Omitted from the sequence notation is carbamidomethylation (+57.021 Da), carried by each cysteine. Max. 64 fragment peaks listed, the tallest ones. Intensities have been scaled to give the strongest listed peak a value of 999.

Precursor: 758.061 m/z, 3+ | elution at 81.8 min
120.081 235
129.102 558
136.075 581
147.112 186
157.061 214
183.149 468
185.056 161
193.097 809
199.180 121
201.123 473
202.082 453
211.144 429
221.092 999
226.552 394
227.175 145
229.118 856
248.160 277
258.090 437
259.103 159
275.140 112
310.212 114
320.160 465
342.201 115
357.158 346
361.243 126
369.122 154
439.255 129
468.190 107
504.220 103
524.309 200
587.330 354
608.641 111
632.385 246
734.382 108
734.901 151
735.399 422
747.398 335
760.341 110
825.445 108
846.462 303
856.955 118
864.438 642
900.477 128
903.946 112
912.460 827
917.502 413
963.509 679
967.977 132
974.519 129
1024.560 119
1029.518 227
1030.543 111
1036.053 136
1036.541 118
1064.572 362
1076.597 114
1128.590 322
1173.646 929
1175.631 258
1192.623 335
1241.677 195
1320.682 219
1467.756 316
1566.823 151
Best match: SNGSTLEDVKIVENYVYITK
Estimated confidence: 99%
Modified residues: none | Theoretical neutral mass: 2271.1634 Da | Share of listed intensity explained: 21% | Cleavages seen: 11 of 19 | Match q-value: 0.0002 | Source protein: Glycine--tRNA ligase beta subunit (glyS, H9UCQ5) | Location: 95-114 | Measured neutral mass: 2271.161 Da
Peak identities:
120.081 235 unassigned
129.102 558 y1-H2O
136.075 581 imm. Y
147.112 186 y1
157.061 214 unassigned
183.149 468 unassigned
185.056 161 b2-NH3
193.097 809 unassigned
199.180 121 unassigned
201.123 473 unassigned
202.082 453 b2
211.144 429 unassigned
221.092 999 unassigned
226.552 394 unassigned
227.175 145 unassigned
229.118 856 unassigned
248.160 277 y2
258.090 437 unassigned
259.103 159 b3
275.140 112 unassigned
310.212 114 unassigned
320.160 465 unassigned
342.201 115 unassigned
357.158 346 unassigned
361.243 126 y3
369.122 154 unassigned
439.255 129 unassigned
468.190 107 unassigned
504.220 103 unassigned
524.309 200 y4
587.330 354 unassigned
608.641 111 unassigned
632.385 246 unassigned
734.382 108 unassigned
734.901 151 unassigned
735.399 422 unassigned
747.398 335 unassigned
760.341 110 unassigned
825.445 108 unassigned
846.462 303 unassigned
856.955 118 y14++
864.438 642 unassigned
900.477 128 y7
903.946 112 unassigned
912.460 827 unassigned
917.502 413 unassigned
963.509 679 unassigned
967.977 132 unassigned
974.519 129 unassigned
1024.560 119 unassigned
1029.518 227 y8
1030.543 111 unassigned
1036.053 136 y18++
1036.541 118 unassigned
1064.572 362 unassigned
1076.597 114 unassigned
1128.590 322 y9
1173.646 929 unassigned
1175.631 258 unassigned
1192.623 335 unassigned
1241.677 195 y10
1320.682 219 unassigned
1467.756 316 unassigned
1566.823 151 y13-NH3
Probably mixed in: GYVEPCVFQQFAVDSIREK, 3+, precursor 758.04. Ions: b2 221.092, b3 320.160, y6 747.398, y7 846.462, y8 917.502, y9 1064.572, y10 1192.623, y11 1320.682, y12 1467.756

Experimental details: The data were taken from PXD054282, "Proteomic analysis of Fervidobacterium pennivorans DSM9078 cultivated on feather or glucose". Organism(s): Fervidobacterium pennivorans DSM 9078. The sample: strain: DSM 9078; genome: CP003260. Enzyme: trypsin. The data come from Orbitrap Exploris 480.